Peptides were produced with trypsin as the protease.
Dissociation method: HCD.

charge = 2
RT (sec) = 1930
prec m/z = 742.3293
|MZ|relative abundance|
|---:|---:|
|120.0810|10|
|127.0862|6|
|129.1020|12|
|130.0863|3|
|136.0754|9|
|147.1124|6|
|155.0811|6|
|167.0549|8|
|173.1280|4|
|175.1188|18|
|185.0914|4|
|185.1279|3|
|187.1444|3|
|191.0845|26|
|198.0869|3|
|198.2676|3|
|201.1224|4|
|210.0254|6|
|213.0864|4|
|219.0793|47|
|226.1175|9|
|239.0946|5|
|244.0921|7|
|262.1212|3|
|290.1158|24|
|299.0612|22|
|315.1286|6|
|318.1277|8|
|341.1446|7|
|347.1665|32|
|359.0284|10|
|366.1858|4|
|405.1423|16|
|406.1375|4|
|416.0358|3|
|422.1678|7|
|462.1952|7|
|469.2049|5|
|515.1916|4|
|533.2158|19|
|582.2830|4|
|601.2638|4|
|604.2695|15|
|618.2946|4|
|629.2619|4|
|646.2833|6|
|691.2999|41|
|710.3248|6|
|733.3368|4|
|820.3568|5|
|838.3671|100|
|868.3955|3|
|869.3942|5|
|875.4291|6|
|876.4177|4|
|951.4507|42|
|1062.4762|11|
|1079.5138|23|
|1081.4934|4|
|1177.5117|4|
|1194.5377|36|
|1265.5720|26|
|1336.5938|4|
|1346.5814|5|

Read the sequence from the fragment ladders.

Since the precursor at m/z 742.3293 has charge 2+, its neutral mass is 1482.644 Da.

The y series goes from the C-terminus, and its starting value is water plus a proton (19.018):
y1 175.1188: +156.1010 = R
y3 347.1665: +172.0477 = a gap that fits D + G (order open)
y4 462.1952: +115.0287 = D
y6 604.2695: +142.0743 = a mass that would fit A + A
y7 691.2999: +87.0304 = S
y8 838.3671: +147.0672 = F
y9 951.4507: +113.0836 = L/I
y10 1079.5138: +128.0631 = Q
y11 1194.5377: +115.0239 = D
y12 1265.5720: +71.0343 = A
Remainder from the last y ion to MH+: 218.08 = a gap that fits A + M(+15.99), or M + S (order open)

b series read N-terminus first; origin at a proton (1.007):
b2 219.0793: +218.0720 = a gap that fits A + M(+15.99), or M + S (order open)
b3 290.1158: +71.0365 = A
b4 405.1423: +115.0265 = D
b6 646.2833: +241.1410 = a gap that fits L/I + Q (order open)

Partial sequence: {218.0720}ADQLFS{142.0743}D{172.0477}R. L = Leu or Ile.

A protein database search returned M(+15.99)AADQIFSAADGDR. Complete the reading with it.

218.0720 Da is M(+15.99)A, whose residues add up to 218.073.
142.0743 Da is AA, whose residues add up to 142.074.
172.0477 Da is GD, whose residues add up to 172.048.
Whole peptide: calculated 1482.641 Da, measured 1482.644.

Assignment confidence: 99%
Ions assigned:
  175.12 y1
  347.17 y3
  462.20 y4
  604.27 y6
  691.30 y7
  838.37 y8
  951.45 y9
  1079.51 y10
  1194.54 y11
  1265.57 y12
  219.08 b2
  290.12 b3
  405.14 b4
  646.28 b6
  820.36 y8-H2O
  1062.48 y10-NH3
  1177.51 y11-NH3
  155.08 b2-CH4SO
  226.12 b3-CH4SO
  341.14 b4-CH4SO
  469.20 b5-CH4SO
  515.19 b5-H2O
  582.28 b6-CH4SO
  629.26 b6-NH3
  191.08 a2
  262.12 a3
  618.29 a6
  710.32 p-CH4SO²⁺
  244.09 int(DQ)
  315.13 int(ADQ)
  120.08 imm(F)